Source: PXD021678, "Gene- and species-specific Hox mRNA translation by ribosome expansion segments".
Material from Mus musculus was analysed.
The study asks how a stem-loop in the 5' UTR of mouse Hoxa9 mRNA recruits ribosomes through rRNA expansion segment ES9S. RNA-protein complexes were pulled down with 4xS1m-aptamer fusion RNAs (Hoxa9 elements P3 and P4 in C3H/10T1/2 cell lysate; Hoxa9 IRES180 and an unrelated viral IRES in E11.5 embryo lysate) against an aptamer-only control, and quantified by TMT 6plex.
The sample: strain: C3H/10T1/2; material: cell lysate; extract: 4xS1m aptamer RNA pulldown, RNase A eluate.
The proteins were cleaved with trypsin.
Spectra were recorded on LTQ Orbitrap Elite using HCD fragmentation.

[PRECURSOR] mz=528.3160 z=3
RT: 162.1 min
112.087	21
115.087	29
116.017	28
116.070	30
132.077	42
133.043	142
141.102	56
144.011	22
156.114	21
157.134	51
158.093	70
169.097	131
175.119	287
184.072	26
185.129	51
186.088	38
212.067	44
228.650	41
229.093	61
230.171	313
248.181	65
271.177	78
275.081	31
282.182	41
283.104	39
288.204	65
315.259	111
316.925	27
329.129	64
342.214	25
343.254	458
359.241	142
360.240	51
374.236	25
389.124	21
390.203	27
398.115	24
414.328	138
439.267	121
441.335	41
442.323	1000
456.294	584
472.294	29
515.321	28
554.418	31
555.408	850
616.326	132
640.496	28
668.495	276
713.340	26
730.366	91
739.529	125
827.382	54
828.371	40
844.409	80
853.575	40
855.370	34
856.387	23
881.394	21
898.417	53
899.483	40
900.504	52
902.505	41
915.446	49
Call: (tmt)-LVILANNC(cam)PALR
Certainty: 0.99
Alternative assignments: none close
PTMs: a TMT 6/10/11-plex tag on the N-terminus and carbamidomethylation on C8; Formula: C67[13C]4H124N19[15N]O18S; Precursor mass error: +2.1 ppm; Share of listed intensity explained: 87%; Cleavages seen: 11 of 11; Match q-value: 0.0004; Protein: Large ribosomal subunit protein eL30 (Rpl30, P62889); Protein's organism: Mus musculus; Observed mass: 1581.926 Da; Residues whose order the peaks leave open: none
Annotated peaks: 175.12: y1+; 288.20: y2+; 359.24: y3+; 456.29: y4+; 228.65: y4++; 616.33: y5+; 730.37: y6+; 844.41: y7+; 915.45: y8+; 343.25: b1+; 442.32: b2+; 555.41: b3+; 668.50: b4+; 739.53: b5+; 853.58: b6+; 158.09: y1-NH3+; 271.18: y2-NH3+; 342.21: y3-NH3+; 439.27: y4-NH3+; 713.34: y6-NH3+; 827.38: y7-NH3+; 898.42: y8-NH3+; 315.26: a1+; 414.33: a2+; 640.50: a4+; 141.10: internal PA-CO; 157.13: internal LA-CO; 169.10: internal PA; 185.13: internal LA; 186.09: internal AN; 229.09: internal NN; 275.08: internal NC(cam); 282.18: internal PAL; 329.13: internal C(cam)PA; 389.12: internal NNC(cam); 112.09: R-NH3 immonium; 133.04: C(cam) immonium; 230.17: tag ion